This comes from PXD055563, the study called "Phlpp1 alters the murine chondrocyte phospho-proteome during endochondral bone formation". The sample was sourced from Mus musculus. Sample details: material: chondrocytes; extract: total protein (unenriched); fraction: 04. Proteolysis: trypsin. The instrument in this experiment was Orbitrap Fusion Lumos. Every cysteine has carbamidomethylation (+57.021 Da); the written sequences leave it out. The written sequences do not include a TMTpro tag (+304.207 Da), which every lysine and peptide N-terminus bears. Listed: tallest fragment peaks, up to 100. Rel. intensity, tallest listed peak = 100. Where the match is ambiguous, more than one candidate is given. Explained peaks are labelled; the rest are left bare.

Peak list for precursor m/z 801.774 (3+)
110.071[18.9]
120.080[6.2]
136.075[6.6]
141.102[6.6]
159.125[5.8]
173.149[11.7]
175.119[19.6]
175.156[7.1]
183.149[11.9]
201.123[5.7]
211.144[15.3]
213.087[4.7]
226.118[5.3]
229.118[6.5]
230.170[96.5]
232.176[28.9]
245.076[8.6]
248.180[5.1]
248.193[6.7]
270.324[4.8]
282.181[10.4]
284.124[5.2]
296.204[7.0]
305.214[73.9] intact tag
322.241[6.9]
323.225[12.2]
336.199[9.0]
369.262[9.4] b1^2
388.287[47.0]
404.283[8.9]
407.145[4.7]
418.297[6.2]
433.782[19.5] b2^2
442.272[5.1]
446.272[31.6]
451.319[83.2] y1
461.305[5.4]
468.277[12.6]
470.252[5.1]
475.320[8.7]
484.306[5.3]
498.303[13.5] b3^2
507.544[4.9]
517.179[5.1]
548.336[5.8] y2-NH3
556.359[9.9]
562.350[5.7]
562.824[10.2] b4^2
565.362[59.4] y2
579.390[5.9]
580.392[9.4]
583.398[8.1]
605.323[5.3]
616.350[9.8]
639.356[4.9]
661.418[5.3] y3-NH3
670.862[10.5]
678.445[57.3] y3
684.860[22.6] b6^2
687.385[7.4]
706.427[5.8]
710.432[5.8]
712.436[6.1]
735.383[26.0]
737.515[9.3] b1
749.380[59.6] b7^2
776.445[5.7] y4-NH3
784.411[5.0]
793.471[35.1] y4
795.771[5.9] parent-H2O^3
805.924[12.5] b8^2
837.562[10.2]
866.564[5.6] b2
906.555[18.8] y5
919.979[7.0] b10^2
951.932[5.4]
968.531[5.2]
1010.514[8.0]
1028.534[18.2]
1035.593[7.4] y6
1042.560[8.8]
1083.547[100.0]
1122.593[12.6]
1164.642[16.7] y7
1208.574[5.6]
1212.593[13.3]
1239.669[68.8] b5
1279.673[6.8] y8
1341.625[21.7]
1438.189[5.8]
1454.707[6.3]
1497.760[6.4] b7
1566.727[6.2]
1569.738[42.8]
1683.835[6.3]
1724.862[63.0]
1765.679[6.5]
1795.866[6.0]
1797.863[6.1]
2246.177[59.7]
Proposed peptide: KEEEDEELDLNK
Conf.: very strong
Modifications: only the fixed ones; Molecular formula: C85[13C]21H174N18[15N]6O37; Calculated monoisotopic mass: 2402.2998 Da; Matched intensity: 38%; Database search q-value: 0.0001; Protein: Wings apart-like protein homolog (Wapl, Q65Z40); Protein positions: 1106-1117; Taxon: Mus musculus; Measured neutral mass: 2402.300 Da